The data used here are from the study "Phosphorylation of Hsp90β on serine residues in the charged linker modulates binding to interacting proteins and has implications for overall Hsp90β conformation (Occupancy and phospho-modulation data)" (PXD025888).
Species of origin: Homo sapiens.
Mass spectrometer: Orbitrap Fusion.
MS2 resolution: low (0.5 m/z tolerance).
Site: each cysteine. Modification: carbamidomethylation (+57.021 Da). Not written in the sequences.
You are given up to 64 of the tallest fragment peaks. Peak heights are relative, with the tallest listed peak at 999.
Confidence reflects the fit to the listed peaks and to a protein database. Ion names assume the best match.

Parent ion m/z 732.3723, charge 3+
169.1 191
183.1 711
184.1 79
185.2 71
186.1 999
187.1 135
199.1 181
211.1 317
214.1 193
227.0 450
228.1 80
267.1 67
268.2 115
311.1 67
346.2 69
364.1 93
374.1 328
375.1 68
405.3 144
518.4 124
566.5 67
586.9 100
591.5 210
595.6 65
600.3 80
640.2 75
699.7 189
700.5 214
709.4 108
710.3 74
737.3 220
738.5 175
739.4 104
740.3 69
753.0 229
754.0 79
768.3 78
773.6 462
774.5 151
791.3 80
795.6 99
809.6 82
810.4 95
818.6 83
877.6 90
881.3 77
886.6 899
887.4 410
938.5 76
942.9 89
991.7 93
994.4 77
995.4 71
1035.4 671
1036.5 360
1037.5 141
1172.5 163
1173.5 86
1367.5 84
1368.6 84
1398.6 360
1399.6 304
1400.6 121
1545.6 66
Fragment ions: 268.2 [y2], 405.3 [y3], 791.3 [y6], 938.5 [y7], 1035.4 [y8], 518.4 [y8++], 1172.5 [y9], 586.9 [y9++], 1398.6 [y11], 699.7 [y11++], 1545.6 [y12], 773.6 [y12++], 886.6 [y14++], 591.5 [y14+++], 942.9 [y15++], 991.7 [y16++], 214.1 [b2], 311.1 [b3], 186.1 [a2], 1036.5 [y8 13C], 1173.5 [y9 13C], 1399.6 [y11 13C]
First choice: NVPLPEFPEHPFQEEHLK[Label:13C(6)15N(2)]
Estimated confidence: near certain
Modifications: a heavy SILAC label on K18 | Elemental formula: C96[13C]6H147N23[15N]2O29 | Calculated mass: 2194.0939 Da | Share of listed intensity explained: 49% | Bond coverage: 11 of 17 | From protein: Insulin-degrading enzyme (IDE, P14735) | Protein's organism: Homo sapiens | Neutral mass: 2194.095 Da | Residues the ladder does not order: N1-V2, P5-E6, P8-E9, Q13-E15, L17-K18